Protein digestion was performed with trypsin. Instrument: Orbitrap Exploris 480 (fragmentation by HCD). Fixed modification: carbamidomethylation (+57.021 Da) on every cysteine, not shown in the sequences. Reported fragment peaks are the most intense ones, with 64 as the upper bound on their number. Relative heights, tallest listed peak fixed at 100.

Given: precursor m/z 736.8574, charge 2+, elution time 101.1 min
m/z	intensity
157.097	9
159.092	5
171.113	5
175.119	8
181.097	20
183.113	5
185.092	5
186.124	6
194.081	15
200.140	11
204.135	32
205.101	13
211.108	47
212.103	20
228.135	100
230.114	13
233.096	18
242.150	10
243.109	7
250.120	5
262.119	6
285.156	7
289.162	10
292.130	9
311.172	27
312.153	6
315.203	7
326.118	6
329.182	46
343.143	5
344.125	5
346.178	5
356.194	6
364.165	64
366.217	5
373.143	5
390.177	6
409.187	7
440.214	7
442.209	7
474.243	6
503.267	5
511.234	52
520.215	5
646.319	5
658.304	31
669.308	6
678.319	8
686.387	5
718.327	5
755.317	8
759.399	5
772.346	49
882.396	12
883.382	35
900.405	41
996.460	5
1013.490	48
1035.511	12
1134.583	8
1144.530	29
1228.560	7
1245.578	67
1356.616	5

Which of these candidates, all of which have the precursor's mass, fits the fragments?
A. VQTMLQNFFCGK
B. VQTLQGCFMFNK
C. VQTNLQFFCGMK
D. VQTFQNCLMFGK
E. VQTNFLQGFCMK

Choice A (VQTMLQNFFCGK).

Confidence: high
Peak assignments:
204.135 y2
364.165 y3
511.234 y4
658.304 y5
772.346 y6
900.405 y7
1013.490 y8
1144.530 y9
1245.578 y10
228.135 b2
329.182 b3
186.124 y2-H2O
755.317 y6-NH3
883.382 y7-NH3
996.460 y8-NH3
1228.560 y10-NH3
1356.616 y11-NH3
678.319 y11-H2O²⁺
211.108 b2-NH3
311.172 b3-H2O
312.153 b3-NH3
442.209 b4-H2O
200.140 a2
205.101 int(TM-CO)
212.103 int(QT-H2O)
230.114 int(QT)
233.096 int(TM)
242.150 int(LQ)
243.109 int(QN)
262.119 int(NF)
346.178 int(TML)
356.194 int(LQN)
390.177 int(QNF)
409.187 int(NFF)